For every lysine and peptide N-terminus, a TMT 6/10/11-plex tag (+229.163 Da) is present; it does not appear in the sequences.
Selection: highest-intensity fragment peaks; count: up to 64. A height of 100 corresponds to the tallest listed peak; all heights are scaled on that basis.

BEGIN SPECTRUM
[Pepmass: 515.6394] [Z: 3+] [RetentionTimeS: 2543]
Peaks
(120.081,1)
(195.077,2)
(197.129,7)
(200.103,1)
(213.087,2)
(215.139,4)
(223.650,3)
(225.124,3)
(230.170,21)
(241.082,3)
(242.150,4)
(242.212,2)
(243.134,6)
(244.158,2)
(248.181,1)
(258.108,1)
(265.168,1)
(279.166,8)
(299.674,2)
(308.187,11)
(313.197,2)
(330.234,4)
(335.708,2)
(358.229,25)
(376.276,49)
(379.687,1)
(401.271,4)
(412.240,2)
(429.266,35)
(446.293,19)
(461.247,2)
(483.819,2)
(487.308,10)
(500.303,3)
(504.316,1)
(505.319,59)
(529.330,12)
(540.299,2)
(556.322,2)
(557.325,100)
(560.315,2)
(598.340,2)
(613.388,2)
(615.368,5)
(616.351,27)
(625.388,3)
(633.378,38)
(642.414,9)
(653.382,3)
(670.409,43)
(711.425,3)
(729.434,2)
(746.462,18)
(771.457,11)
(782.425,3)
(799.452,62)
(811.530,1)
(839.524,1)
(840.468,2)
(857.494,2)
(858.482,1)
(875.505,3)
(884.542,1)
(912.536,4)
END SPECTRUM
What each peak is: 376.276 -> y1 +K | 505.319 -> y2 +E | 633.378 -> y3 +Q | 746.462 -> y4 +L | 875.505 -> y5 +E | 358.229 -> b1 +Q | 429.266 -> b2 +A | 557.325 -> b3 +Q | 670.409 -> b4 +L | 799.452 -> b5 +E | 912.536 -> b6 +L | 487.308 -> y2-H2O | 244.158 -> y2-H2O^2 | 615.368 -> y3-H2O | 616.351 -> y3-NH3 | 308.187 -> y3-H2O^2 | 729.434 -> y4-NH3 | 857.494 -> y5-H2O | 858.482 -> y5-NH3 | 412.240 -> b2-NH3 | 540.299 -> b3-NH3 | 653.382 -> b4-NH3 | 782.425 -> b5-NH3 | 330.234 -> a1 | 401.271 -> a2 | 529.330 -> a3 | 642.414 -> a4 | 771.457 -> a5 | 884.542 -> a6 | 200.103 -> int AQ | 215.139 -> int LE-CO | 225.124 -> int LE-H2O | 242.150 -> int QL | 243.134 -> int LE | 258.108 -> int QE | 230.170 -> tag ion
Hits:
1. QAQLELQEK (high, 99%)
Calculated mass: 1543.8976 Da | Mass error: -0.8 ppm | Bonds covered: 8 of 8 | From protein: Drosophila dodeca-satellite protein 1 (Dp1, Q9U982) | Precursor neutral mass: 1543.896 Da | Order not shown by the fragments: none

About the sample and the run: The sample material stems from Drosophila melanogaster. Protease for the digest: trypsin. Note that the data were acquired on Orbitrap Fusion with HCD fragmentation.